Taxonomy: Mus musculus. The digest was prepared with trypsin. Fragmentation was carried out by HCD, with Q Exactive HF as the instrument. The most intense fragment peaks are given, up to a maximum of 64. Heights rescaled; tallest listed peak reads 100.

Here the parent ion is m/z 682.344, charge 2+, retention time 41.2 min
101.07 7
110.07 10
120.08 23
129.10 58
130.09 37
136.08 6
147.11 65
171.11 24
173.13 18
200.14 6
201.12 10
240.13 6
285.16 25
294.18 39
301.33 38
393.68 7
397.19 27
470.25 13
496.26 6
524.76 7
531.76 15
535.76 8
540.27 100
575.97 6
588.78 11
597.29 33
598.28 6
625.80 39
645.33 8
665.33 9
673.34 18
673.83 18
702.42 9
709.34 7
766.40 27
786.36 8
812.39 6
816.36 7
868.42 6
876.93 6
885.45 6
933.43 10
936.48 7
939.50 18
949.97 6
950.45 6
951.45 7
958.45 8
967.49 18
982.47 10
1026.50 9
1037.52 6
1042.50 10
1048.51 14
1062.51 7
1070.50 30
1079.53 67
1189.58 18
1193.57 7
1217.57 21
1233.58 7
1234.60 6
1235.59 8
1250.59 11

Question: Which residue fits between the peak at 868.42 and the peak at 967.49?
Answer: The match is valine (V): gap 99.07, residue mass 99.07.

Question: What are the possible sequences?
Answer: LGNPTDRNVCFK, 99%

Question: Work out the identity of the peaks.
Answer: [(120.08, "immonium F"), (129.10, "y1-H2O"), (130.09, "y1-NH3"), (147.11, "y1"), (171.11, "b2"), (285.16, "b3"), (294.18, "y2"), (397.19, "y3"), (496.26, "y4"), (531.76, "y9-NH3^2"), (535.76, "b10^2"), (540.27, "y9^2"), (588.78, "y10-NH3^2"), (597.29, "y10^2"), (598.28, "b6"), (625.80, "y11^2"), (673.34, "parent-H2O^2"), (673.83, "parent-NH3^2"), (766.40, "y6"), (868.42, "b8"), (939.50, "a9"), (967.49, "b9"), (982.47, "y8"), (1042.50, "a10"), (1062.51, "y9-NH3"), (1070.50, "b10"), (1079.53, "y9"), (1189.58, "a11"), (1193.57, "y10"), (1217.57, "b11"), (1233.58, "y11-NH3"), (1250.59, "y11")]

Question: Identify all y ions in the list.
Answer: y1, y2, y3, y4, y6, y8, y9, y10 and y11.